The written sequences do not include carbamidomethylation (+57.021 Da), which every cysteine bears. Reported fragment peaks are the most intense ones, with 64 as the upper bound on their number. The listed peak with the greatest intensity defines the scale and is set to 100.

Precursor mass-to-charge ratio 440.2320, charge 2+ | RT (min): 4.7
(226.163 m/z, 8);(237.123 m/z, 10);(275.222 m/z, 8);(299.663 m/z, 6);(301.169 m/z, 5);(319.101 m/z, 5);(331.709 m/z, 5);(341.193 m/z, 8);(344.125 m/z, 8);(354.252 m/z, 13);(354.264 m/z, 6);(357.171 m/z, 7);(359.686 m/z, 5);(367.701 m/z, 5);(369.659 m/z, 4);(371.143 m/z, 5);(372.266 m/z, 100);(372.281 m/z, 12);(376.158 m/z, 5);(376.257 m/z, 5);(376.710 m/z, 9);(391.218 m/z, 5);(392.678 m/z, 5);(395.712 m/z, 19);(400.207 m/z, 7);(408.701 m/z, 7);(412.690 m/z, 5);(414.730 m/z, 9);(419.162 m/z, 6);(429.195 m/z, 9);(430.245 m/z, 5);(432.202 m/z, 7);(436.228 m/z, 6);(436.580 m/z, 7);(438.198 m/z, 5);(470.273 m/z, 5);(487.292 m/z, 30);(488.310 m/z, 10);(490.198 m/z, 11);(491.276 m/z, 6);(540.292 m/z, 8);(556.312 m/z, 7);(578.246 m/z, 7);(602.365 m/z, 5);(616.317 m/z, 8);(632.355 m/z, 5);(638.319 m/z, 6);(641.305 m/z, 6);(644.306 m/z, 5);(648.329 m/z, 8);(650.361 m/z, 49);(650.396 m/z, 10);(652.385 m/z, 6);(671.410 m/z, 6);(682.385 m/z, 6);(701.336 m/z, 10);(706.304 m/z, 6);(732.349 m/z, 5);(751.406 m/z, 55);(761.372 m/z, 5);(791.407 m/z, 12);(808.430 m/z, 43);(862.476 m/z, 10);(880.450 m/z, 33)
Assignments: 372.266 = y3 +PKK, 487.292 = y4 +D, 650.361 = y5 +Y, 751.406 = y6 +T, 808.430 = y7 +G, 354.252 = y3-H2O, 470.273 = y4-NH3, 632.355 = y5-H2O, 791.407 = y7-NH3, 395.712 = y7-H2O²⁺, 490.198 = b5-H2O, 376.158 = int YDP
Proposed sequence: AGTYDPKK (prob. 99%)
Mods: none; Calculated monoisotopic mass: 878.4498 Da; Intensity explained: 48%; Precursor neutral mass: 878.449 Da; Order not fixed by the main ion series: P6-K8

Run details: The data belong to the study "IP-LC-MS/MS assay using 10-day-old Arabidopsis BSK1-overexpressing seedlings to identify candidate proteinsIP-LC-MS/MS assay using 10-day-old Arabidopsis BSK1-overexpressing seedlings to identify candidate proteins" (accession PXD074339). Sample from Arabidopsis thaliana. Recorded for this sample: material: seedlings; time: 10 days; extract: anti-GFP immunoprecipitation. The peptides result from digestion with trypsin. Fragment spectra were generated by CID and measured on timsTOF Pro.